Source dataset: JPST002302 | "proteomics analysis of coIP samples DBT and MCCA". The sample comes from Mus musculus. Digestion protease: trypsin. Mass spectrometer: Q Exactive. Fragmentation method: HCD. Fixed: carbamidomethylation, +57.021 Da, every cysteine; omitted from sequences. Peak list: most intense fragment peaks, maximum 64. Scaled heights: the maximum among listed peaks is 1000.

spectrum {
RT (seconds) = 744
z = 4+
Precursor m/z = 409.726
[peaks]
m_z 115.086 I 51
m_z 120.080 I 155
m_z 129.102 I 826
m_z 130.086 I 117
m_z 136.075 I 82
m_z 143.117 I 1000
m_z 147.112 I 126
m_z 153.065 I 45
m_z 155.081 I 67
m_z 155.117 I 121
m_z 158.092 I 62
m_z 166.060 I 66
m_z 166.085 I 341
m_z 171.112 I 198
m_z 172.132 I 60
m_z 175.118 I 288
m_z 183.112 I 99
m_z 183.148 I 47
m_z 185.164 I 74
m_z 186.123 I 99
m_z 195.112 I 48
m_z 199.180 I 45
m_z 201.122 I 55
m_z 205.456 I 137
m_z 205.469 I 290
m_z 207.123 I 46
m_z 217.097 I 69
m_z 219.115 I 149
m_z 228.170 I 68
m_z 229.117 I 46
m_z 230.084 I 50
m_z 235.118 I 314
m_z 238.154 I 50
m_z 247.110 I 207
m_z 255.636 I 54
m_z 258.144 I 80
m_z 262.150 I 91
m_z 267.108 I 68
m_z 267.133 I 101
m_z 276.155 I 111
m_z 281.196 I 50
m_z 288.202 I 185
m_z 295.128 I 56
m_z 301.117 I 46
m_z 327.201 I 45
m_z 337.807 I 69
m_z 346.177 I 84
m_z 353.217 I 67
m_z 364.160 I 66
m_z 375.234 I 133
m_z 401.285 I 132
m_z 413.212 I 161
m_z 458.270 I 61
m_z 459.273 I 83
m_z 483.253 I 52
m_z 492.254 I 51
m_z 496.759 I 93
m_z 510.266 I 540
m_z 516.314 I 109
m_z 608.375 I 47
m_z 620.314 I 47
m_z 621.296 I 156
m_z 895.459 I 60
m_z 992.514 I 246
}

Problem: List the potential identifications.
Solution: GLVM[Oxidation]VKPGSIQPHQ[Deamidated]K
Posterior probability: 0.98

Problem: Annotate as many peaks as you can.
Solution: 143.117 = a2 | 129.102 = y1-H2O | 510.266 = y4 | 992.514 = y9 | 171.112 = b2 | 413.212 = y3 | 621.296 = y5-NH3 | 147.112 = y1 | 130.086 = y1-NH3 | 276.155 = y2 | 496.759 = y9++ | 346.177 = internal VM[Oxidation]V | 258.144 = y2-H2O | 353.217 = b4-CH4SO | 364.160 = internal PHQ[Deamidated] | 895.459 = y8 | 255.636 = y4++ | 483.253 = internal PGSIQ | 492.254 = y4-H2O

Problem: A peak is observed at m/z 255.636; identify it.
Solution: The signal at m/z 255.636 is annotated y4++: the last 4 residues (PHQK), charge 2+.

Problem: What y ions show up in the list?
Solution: y1, y2, y3, y4, y8 and y9.

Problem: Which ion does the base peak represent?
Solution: m/z 143.117 is identified as a2, representing the first 2 residues (GL), charge 1+, minus CO.

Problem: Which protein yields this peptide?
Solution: Elongation factor Tu, mitochondrial (Tufm, Q8BFR5), residues 337 to 351.